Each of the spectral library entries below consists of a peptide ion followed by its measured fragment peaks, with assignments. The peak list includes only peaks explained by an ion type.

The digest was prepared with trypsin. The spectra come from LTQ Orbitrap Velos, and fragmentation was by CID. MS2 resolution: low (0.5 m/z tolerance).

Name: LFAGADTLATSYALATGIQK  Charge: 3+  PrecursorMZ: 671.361
233.1 (8) [a2]
261.1 (12) [b2]
388.3 (13) [y3]
445.3 (56) [y4]
446.3 (14) [y4 iso1]
460.3 (5) [b5]
546.3 (51) [y5]
547.3 (14) [y5 iso1]
575.3 (5) [b6]
597.4 (45) [b12-18^2]
606.5 (15) [b12^2]
617.4 (54) [y6]
618.4 (17) [y6 iso1]
633.0 (10) [b13-18^2]
642.0 (61) [b13^2]
698.6 (53) [b14^2]
712.4 (8) [y7-18]
730.4 (39) [y7]
731.4 (17) [y7 iso1]
734.0 (70) [b15^2]
775.6 (11) [b16-18^2]
784.5 (100) [b16^2]
789.5 (15) [b8]
801.5 (28) [y8]
802.4 (11) [y8 iso1]
804.1 (73) [b17-18^2]
812.6 (6) [y16^2]
832.1 (18) [y17-18^2]
860.5 (15) [b9 or b18-18^2]
869.6 (34) [b18^2]
876.6 (56) [y18^2]
933.8 (14) [b19^2]
964.6 (6) [y9]
1211.5 (6) [b12]
1282.5 (18) [b13]
1283.6 (13) [b13 iso1]
Est. probability: 99%

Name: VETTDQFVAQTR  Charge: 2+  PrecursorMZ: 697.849
229.0 (7) [b2]
276.1 (17) [y2]
404.2 (32) [y3]
475.2 (100) [y4]
476.3 (10) [y4 iso1]
528.2 (10) [b5-18]
533.4 (8) [y9^2]
546.2 (7) [b5]
557.3 (7) [y5-17]
574.4 (63) [y5]
575.3 (22) [y5 iso1]
583.6 (41) [y10^2]
648.5 (15) [y11^2]
656.3 (19) [b6-18]
674.3 (19) [b6]
688.6 (72) [precursor-18^2]
721.4 (47) [y6]
722.4 (13) [y6 iso1]
803.3 (15) [b7-18]
849.4 (33) [y7]
850.5 (8) [y7 iso1]
902.4 (19) [b8-18]
920.4 (36) [b8]
921.4 (8) [b8 iso1]
964.4 (35) [y8]
965.3 (8) [y8 iso1]
973.4 (9) [b9-18]
1065.5 (25) [y9]
1066.4 (7) [y9 iso1]
1119.4 (21) [b10]
1166.5 (36) [y10]
1167.5 (16) [y10 iso1]
1220.6 (8) [b11]
Est. probability: 99%

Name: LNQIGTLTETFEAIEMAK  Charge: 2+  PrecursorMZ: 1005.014
356.2 (12) [b3]
469.2 (11) [b4]
478.3 (19) [y4]
479.3 (7) [y4 iso1]
591.4 (13) [y5]
609.4 (6) [b6-18]
610.4 (8) [b6-17]
662.3 (12) [y6]
663.3 (6) [y6 iso1]
722.3 (14) [b7-18]
723.4 (22) [b7-17]
724.4 (11) [b7-17 iso1]
740.4 (10) [b7]
791.4 (14) [y7]
823.4 (12) [b8-18]
891.6 (30) [y16^2]
938.5 (28) [y8]
939.5 (12) [y8 iso1]
948.6 (8) [y17^2]
952.5 (7) [b9-18]
970.4 (12) [b9]
1039.3 (35) [y9]
1040.5 (21) [y9 iso1]
1053.6 (7) [b10-18]
1168.6 (39) [y10]
1169.6 (23) [y10 iso1]
1200.5 (6) [b11-18]
1218.7 (8) [b11]
1269.6 (100) [y11]
1270.6 (62) [y11 iso1]
1382.7 (27) [y12]
1383.7 (19) [y12 iso1]
1483.7 (9) [y13]
1484.8 (11) [y13 iso1]
1513.8 (8) [b14-18]
1523.7 (16) [y14-17]
1531.7 (9) [b14]
1540.7 (61) [y14]
1541.7 (48) [y14 iso1]
1653.8 (19) [y15]
1654.8 (14) [y15 iso1]
Est. probability: 99%

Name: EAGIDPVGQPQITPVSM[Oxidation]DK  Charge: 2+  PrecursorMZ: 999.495
468.2 (6) [b5-18]
664.4 (7) [b7-18]
682.3 (17) [b7]
692.3 (42) [y6]
693.4 (8) [y6 iso1]
757.0 (50) [y14^2]
793.3 (23) [y7]
794.4 (11) [y7 iso1]
814.4 (10) [y15^2]
849.4 (5) [b9-18]
867.4 (35) [b9]
868.4 (11) [b9 iso1]
899.6 (9) [y17^2]
906.4 (6) [y8]
1034.5 (6) [y9]
1131.5 (100) [y10]
1132.5 (38) [y10 iso1]
1187.7 (6) [b12-18]
1205.5 (14) [b12]
1206.7 (6) [b12 iso1]
1242.6 (7) [y11-17]
1259.6 (6) [y11]
1288.7 (5) [b13-18]
1306.6 (15) [b13]
1307.7 (6) [b13 iso1]
1316.6 (37) [y12]
1317.6 (17) [y12 iso1]
1512.6 (23) [y14]
1513.8 (9) [y14 iso1]
1627.7 (6) [y15]
Est. probability: 99%

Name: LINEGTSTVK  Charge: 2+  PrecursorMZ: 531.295
199.1 (15) [a2]
227.1 (12) [b2]
341.2 (4) [b3]
418.3 (10) [y8^2]
434.3 (4) [y4]
470.3 (6) [b4]
474.7 (3) [y9^2]
522.5 (17) [precursor-18^2]
592.4 (21) [y6]
593.4 (3) [y6 iso1]
721.4 (12) [y7]
722.4 (2) [y7 iso1]
817.5 (4) [y8-18]
818.5 (4) [y8-17]
819.6 (1) [y8-17 iso1]
835.5 (100) [y8]
836.4 (17) [y8 iso1]
915.5 (1) [b9]
Est. probability: 99%